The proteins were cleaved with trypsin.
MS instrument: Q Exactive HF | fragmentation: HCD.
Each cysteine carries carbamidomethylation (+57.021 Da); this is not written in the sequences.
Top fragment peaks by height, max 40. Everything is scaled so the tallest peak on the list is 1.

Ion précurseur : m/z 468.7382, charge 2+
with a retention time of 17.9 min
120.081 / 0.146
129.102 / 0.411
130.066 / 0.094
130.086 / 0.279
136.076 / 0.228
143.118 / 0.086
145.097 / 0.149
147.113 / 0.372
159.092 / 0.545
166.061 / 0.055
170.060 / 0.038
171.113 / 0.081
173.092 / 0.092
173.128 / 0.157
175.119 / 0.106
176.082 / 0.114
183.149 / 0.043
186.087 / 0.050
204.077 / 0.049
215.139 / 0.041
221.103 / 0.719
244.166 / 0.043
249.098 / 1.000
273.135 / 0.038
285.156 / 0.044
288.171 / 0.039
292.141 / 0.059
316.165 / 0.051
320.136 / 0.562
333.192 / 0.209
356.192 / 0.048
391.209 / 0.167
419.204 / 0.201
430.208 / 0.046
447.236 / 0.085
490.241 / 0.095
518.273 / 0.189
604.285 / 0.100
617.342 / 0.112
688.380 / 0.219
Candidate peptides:
  [-17.0265]-QHAVANWK (99%)
PTMs: cyclisation to pyroglutamate on the N-terminus; Calculated monoisotopic mass: 935.4613 Da; Cleavages seen: 6 of 7; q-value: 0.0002; Order taken from the database: Q1-H2
Labelled peaks: y1-H2O = 129.10; y1-NH3 = 130.09; internal AV-CO = 143.12; y1 = 147.11; immonium W = 159.09; internal AV = 171.11; internal AN = 186.09; a2 = 221.10; b2 = 249.10; internal VAN = 285.16; a3 = 292.14; y2-NH3 = 316.17; b3 = 320.14; y2 = 333.19; internal AVAN = 356.19; a4 = 391.21; b4 = 419.20; y3-NH3 = 430.21; y3 = 447.24; b5 = 490.24; y4 = 518.27; b6 = 604.29; y5 = 617.34; y6 = 688.38